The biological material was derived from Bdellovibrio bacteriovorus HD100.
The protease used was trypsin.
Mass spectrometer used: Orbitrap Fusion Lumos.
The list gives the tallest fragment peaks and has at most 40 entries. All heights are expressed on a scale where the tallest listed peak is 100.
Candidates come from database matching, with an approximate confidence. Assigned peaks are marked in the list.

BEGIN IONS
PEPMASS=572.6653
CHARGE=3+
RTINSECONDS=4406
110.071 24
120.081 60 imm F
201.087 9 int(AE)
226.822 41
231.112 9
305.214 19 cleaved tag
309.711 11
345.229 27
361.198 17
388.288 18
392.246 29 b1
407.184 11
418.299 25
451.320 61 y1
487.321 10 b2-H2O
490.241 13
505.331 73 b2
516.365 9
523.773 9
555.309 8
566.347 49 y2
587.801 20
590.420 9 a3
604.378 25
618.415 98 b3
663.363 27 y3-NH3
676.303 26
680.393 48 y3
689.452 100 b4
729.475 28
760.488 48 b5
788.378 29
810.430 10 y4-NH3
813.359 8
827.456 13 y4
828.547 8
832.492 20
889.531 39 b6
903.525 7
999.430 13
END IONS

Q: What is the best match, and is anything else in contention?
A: [+304.2071]-SILAAEFNDK[+304.2071]
Reliability: 0.99

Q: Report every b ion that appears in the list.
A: b1, b2, b3, b4, b5 and b6.